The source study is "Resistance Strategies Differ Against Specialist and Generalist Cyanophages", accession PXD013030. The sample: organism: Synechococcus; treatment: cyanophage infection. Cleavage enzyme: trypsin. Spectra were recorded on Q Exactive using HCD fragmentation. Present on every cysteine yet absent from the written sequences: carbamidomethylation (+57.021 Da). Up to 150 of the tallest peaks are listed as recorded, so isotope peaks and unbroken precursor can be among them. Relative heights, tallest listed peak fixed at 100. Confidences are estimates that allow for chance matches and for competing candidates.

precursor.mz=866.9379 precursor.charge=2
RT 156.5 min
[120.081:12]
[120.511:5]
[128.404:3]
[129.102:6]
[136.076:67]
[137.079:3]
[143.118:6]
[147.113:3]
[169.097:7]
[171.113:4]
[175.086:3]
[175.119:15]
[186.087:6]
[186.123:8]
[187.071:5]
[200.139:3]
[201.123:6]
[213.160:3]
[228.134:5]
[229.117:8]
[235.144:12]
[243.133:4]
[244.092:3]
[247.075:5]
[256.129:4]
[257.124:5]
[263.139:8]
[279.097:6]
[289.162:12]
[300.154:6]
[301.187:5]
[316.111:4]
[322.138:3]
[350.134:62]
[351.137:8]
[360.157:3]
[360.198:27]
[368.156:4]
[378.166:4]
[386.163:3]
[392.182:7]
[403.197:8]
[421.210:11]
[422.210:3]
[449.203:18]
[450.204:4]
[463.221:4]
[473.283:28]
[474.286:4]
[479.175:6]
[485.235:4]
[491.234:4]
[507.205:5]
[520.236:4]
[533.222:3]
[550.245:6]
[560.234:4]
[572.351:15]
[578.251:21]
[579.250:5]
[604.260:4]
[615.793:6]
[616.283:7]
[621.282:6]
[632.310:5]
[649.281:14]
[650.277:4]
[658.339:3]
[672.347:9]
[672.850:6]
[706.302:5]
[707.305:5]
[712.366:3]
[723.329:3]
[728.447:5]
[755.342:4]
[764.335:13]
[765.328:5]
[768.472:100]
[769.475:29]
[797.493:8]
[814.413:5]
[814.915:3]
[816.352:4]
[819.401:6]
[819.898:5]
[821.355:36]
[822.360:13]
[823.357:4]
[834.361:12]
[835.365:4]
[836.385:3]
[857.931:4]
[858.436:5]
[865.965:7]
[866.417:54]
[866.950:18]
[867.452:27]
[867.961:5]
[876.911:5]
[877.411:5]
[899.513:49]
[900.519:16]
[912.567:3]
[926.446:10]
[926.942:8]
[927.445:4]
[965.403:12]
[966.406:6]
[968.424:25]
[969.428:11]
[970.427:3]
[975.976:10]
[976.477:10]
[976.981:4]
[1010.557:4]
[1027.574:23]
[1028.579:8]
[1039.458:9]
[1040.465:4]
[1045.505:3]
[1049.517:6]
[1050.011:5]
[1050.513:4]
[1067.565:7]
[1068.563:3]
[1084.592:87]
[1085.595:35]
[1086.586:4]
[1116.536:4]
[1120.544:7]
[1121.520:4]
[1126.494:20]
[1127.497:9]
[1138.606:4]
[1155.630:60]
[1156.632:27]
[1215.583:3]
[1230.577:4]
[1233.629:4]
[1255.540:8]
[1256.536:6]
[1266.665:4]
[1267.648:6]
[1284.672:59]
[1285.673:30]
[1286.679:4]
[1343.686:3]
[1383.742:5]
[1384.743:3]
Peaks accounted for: [(175.119, "y1 +R"), (289.162, "y2 +N"), (360.198, "y3 +A"), (473.283, "y4 +L"), (572.351, "y5 +V"), (768.472, "y7 +PV"), (899.513, "y8 +M"), (1027.574, "y9 +Q"), (1084.592, "y10 +G"), (1155.630, "y11 +A"), (1284.672, "y12 +E"), (1383.742, "y13 +V"), (187.071, "b2 +AD"), (350.134, "b3 +Y"), (449.203, "b4 +V"), (578.251, "b5 +E"), (649.281, "b6 +A"), (706.302, "b7 +G"), (834.361, "b8 +Q"), (965.403, "b9 +M"), (1067.565, "y10-NH3"), (1138.606, "y11-NH3"), (1266.665, "y12-H2O"), (1267.648, "y12-NH3"), (560.234, "b5-H2O"), (816.352, "b8-H2O"), (322.138, "a3"), (421.210, "a4"), (857.931, "parent-H2O 2+"), (186.087, "internal GQ"), (201.123, "internal VE-CO"), (213.160, "internal VL"), (229.117, "internal VE"), (235.144, "internal YV-CO"), (257.124, "internal AGQ"), (263.139, "internal YV"), (279.097, "internal DY"), (300.154, "internal VEA"), (378.166, "internal DYV"), (392.182, "internal YVE"), (463.221, "internal YVEA"), (507.205, "internal DYVE"), (136.076, "imm Y"), (137.079, "imm Y iso1"), (351.137, "b3 iso1"), (422.210, "a4 iso1"), (450.204, "b4 iso1"), (474.286, "y4 iso1"), (579.250, "b5 iso1"), (769.475, "y7 iso1"), (835.365, "b8 iso1"), (858.436, "parent-H2O 2+ iso1"), (900.519, "y8 iso1"), (966.406, "b9 iso1"), (1028.579, "y9 iso1"), (1068.563, "y10-NH3 iso1"), (1085.595, "y10 iso1"), (1156.632, "y11 iso1"), (1285.673, "y12 iso1"), (1286.679, "y12 iso2"), (1384.743, "y13 iso1")]
Call: ADYVEAGQMPVVLANR
Match confidence: confident
Error: -0.1 ppm
Neutral mass: 1731.861 Da
Stretches of unproven order: A1-D2, P10-V11